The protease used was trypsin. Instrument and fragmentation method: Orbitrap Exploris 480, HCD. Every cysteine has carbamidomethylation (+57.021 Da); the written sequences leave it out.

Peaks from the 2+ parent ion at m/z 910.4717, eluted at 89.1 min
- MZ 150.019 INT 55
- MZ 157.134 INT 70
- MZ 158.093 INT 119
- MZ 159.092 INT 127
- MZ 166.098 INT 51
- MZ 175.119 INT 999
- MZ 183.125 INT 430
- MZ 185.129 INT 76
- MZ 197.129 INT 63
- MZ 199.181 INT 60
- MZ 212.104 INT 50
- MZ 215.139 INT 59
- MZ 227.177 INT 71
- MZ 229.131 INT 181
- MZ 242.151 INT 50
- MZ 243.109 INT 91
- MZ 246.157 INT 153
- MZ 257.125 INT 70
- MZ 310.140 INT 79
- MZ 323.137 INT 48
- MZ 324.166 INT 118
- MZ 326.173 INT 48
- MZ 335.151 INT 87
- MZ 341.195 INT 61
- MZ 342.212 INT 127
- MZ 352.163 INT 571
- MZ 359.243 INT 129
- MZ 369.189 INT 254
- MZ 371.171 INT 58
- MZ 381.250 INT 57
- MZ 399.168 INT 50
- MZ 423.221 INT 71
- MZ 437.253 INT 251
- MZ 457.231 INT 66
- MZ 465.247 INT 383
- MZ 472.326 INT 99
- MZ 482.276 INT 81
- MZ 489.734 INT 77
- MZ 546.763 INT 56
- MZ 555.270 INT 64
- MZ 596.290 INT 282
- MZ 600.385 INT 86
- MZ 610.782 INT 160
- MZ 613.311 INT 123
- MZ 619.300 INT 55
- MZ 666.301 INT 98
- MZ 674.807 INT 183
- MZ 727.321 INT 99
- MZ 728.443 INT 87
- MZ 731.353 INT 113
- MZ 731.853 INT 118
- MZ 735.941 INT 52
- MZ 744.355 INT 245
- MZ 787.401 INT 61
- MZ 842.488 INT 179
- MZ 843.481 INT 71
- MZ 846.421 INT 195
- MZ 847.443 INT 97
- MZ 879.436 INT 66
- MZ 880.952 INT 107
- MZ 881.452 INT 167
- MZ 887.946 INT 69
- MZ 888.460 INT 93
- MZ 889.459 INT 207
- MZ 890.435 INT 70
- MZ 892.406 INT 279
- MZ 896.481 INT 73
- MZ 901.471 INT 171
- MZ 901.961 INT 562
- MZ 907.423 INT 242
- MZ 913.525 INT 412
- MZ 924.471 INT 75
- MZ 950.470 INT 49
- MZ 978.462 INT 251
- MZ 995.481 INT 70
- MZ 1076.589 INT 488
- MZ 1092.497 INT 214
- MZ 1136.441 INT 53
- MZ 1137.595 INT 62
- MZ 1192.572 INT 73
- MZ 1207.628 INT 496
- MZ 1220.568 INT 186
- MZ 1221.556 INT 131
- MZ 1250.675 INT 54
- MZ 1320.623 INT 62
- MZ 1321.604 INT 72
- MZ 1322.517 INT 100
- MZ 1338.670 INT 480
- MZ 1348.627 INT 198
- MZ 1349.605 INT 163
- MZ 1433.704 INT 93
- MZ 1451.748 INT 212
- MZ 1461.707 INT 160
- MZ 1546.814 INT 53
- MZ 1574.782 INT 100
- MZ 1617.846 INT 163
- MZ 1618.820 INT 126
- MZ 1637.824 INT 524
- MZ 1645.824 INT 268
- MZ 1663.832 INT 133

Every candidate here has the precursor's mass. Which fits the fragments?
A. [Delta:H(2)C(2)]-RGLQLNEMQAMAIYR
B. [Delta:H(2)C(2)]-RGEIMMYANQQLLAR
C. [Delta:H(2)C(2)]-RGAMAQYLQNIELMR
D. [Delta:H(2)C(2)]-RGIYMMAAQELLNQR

B, peptide [Delta:H(2)C(2)]-RGEIMMYANQQLLAR. Matched b and y ion counts: 4 for A, 30 for B, 4 for C and 4 for D.

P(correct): 0.90
Annotation: {"175.119": "y1", "352.163": "b3-NH3", "901.961": "precursor-NH3²⁺", "1637.824": "y14", "1207.628": "y10", "1076.589": "y9", "1338.670": "y11", "183.125": "b1", "913.525": "y8", "465.247": "b4-NH3", "596.290": "b5-NH3", "1645.824": "b14", "369.189": "b3", "978.462": "b8", "744.355": "b6", "907.423": "b7", "1092.497": "b9", "1451.748": "y12", "1348.627": "b11", "1220.568": "b10", "674.807": "b11²⁺", "229.131": "y2-NH3", "842.488": "y7", "901.471": "precursor-H2O²⁺", "1461.707": "b12", "610.782": "b10²⁺", "246.157": "y2", "359.243": "y3", "342.212": "y3-NH3", "613.311": "b5", "158.093": "y1-NH3", "731.853": "b12²⁺+i", "731.353": "b12²⁺", "1574.782": "b13", "472.326": "y4", "727.321": "b6-NH3", "666.301": "b11-NH3²⁺", "1433.704": "a12", "243.109": "internal NQ", "728.443": "y6", "600.385": "y5", "482.276": "b4", "489.734": "b8²⁺", "185.129": "internal LA", "1192.572": "a10", "227.177": "internal LL", "157.134": "internal LA-CO", "257.125": "internal QQ", "1320.623": "a11", "341.195": "a3", "199.181": "internal LL-CO", "371.171": "internal NQQ", "242.151": "internal QL"}